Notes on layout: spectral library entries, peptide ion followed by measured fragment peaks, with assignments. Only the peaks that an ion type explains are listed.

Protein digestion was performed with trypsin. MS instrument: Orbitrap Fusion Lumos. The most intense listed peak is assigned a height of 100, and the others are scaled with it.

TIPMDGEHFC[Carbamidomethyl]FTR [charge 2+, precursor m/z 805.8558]
104.053|7 Imm-M;
110.071|38 Imm-H;
175.119|5 y1;
187.144|28 a2;
197.128|15 b2-18;
344.127|9 int. PMD;
583.266|9 y4;
730.333|16 y5;
867.390|19 y6;
1053.453|30 y8;
1151.460|11 y9-17;
1168.476|100 y9;
1299.525|26 y10;
1378.567|9 y11-18;
1396.575|96 y11
Chance of being right: 0.99

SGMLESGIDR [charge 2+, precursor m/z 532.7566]
104.053|46 Imm-M;
117.066|5 a2;
145.061|6 b2;
175.119|16 y1;
215.139|4 int. LE-28;
217.137|11 int. ML-28;
243.133|5 int. LE;
245.132|4 int. ML;
276.101|35 b3;
361.192|3 a4;
389.184|4 b4;
452.214|3 y8-17^2;
460.249|18 y4;
547.282|68 y5;
658.313|16 y6-18;
676.324|100 y6;
771.398|2 y7-18;
789.409|67 y7;
920.448|5 y8
Chance of being right: 0.99

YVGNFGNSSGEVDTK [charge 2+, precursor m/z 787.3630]
120.081|13 Imm-F;
129.102|6 y1-18;
130.086|3 y1-17;
136.076|82 Imm-Y;
147.113|9 y1;
172.071|10 int. GN;
230.149|5 y2-18;
234.122|4 int. NF-28;
235.144|100 a2;
248.160|33 y2;
262.119|3 int. NF;
263.138|31 b2;
271.139|7 int. VGN;
319.140|11 int. GNF;
320.161|8 b3;
345.177|3 y3-18;
361.136|3 int. SSGE;
363.186|27 y3;
417.178|4 b4-17;
434.203|6 b4;
444.246|2 y4-18;
462.256|18 y4;
553.277|3 a5;
581.268|5 b5;
591.298|6 y5;
648.319|21 y6;
717.336|3 y7-18;
735.351|23 y7;
804.372|4 y8-18;
822.382|29 y8;
919.398|4 y9-17;
936.423|15 y9;
975.439|5 y10-18;
976.424|9 y10-17;
993.446|63 y10;
1122.506|3 y11-18;
1140.512|25 y11;
1254.553|6 y12;
1293.558|10 y13-18;
1311.578|36 y13
Chance of being right: 0.99

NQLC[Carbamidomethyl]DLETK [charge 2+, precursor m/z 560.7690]
101.071|4 Imm-Q;
129.102|11 y1-18;
130.086|8 y1-17;
133.043|3 Imm-C(cam);
147.113|16 y1;
201.122|4 int. DL-28;
225.097|5 b2-18;
226.081|33 b2-17;
229.117|4 int. DL;
230.149|7 y2-18;
243.108|53 b2;
248.160|40 y2;
274.121|13 int. LC[Carbamidomethyl];
276.065|7 int. C[Carbamidomethyl]D;
339.166|7 b3-17;
356.192|12 b3;
359.191|18 y3-18;
377.203|9 y3;
389.146|18 int. LC[Carbamidomethyl]D;
490.283|16 y4;
518.191|14 int. C[Carbamidomethyl]DLE;
605.310|27 y5;
765.343|81 y6;
878.425|100 y7;
988.477|13 y8-18;
989.456|7 y8-17
Chance of being right: 0.99